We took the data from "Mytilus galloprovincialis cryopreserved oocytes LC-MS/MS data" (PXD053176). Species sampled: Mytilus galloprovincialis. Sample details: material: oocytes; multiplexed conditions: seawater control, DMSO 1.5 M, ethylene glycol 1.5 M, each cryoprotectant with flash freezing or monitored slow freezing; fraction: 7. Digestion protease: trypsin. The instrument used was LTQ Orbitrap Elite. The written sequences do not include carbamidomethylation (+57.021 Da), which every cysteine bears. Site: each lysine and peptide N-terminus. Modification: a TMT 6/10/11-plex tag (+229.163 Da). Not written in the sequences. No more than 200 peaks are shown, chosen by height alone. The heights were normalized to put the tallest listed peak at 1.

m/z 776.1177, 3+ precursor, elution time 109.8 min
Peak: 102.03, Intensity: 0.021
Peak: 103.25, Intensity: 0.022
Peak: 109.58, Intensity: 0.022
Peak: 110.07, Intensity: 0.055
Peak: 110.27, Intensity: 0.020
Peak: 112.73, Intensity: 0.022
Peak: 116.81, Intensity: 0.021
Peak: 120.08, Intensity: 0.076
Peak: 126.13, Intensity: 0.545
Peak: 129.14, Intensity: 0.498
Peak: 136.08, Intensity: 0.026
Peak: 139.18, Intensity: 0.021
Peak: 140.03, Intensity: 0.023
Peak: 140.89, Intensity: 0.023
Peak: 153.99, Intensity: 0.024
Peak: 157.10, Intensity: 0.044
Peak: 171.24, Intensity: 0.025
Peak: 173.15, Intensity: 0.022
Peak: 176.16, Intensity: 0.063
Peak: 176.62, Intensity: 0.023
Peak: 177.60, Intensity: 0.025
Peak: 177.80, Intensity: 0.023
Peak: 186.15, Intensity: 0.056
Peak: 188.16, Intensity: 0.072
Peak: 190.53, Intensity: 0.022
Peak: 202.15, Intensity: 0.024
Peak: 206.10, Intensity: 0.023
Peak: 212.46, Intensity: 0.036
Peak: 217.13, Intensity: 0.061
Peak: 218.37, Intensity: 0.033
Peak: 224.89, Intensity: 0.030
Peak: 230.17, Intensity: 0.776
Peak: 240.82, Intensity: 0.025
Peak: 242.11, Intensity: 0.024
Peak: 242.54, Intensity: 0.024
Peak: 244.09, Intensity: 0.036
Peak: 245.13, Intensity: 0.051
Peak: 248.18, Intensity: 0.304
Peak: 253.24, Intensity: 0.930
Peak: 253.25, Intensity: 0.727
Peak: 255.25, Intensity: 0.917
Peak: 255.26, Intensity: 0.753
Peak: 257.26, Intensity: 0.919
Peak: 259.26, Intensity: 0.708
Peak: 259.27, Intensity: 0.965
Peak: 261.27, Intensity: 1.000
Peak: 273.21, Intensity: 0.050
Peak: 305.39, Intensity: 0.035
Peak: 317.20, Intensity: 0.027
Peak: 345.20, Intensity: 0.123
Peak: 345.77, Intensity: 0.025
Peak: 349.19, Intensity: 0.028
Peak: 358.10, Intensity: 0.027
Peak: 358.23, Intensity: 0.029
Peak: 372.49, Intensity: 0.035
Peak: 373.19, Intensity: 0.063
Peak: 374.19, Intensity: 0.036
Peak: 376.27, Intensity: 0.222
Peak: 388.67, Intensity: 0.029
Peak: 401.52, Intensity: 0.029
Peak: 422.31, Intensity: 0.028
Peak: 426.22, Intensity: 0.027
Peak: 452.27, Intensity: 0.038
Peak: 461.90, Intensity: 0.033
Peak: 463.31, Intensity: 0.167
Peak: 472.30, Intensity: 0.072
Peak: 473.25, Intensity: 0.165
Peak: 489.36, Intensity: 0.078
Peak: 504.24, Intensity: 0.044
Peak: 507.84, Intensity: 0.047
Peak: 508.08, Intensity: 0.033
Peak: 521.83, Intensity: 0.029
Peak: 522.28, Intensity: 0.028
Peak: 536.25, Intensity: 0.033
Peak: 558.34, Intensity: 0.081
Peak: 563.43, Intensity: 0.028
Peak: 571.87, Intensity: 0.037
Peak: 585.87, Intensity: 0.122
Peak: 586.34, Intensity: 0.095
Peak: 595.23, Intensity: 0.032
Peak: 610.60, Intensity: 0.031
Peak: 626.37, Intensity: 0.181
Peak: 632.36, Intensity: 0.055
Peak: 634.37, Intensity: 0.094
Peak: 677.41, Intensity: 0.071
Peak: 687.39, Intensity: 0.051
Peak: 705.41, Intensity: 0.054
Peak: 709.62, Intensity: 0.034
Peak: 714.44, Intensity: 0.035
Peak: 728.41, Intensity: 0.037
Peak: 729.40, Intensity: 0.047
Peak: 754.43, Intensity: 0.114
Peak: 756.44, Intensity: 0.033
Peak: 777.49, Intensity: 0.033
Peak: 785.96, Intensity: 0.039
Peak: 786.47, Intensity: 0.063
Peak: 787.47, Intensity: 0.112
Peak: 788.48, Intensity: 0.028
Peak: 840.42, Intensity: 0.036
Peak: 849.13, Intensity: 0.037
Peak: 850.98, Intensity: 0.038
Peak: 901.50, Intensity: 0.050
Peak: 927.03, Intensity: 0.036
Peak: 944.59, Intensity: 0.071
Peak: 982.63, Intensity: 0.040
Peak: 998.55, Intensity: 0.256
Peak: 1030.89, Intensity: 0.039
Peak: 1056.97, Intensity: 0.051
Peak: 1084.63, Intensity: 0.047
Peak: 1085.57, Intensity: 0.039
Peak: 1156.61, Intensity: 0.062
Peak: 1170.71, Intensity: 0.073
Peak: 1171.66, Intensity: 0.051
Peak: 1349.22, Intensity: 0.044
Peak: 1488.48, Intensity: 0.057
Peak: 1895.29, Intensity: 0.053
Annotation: 376.27 -> y1 +K; 463.31 -> y2 +S; 626.37 -> y3 +Y; 754.43 -> y4 +Q; 901.50 -> y5 +F; 998.55 -> y6 +P; 1085.57 -> y7 +S; 1156.61 -> y8 +A; 345.20 -> b1 +D; 473.25 -> b2 +Q; 586.34 -> b3 +I; 472.30 -> b4^2 +K; 521.83 -> b5^2 +V; 1170.71 -> b6 +Q; 585.87 -> b6^2; 850.98 -> b11^2; 317.20 -> a1; 558.34 -> a3; 120.08 -> Imm-F; 136.08 -> Imm-Y; 230.17 -> whole tag; 126.13 -> tag reporter; 129.14 -> tag reporter
Top hit: DQIKVQASPFQYSK
Conf.: 0.99
Calculated monoisotopic mass: 2325.3301 Da | Explained intensity: 27% | Backbone bonds with an ion: 13 of 13 | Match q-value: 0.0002 | Protein: Vitellogenin (MGAL_10B083961, A0A8B6F3S5) | Protein's organism: Mytilus galloprovincialis | Observed mass: 2325.331 Da | Residues the ladder does not order: none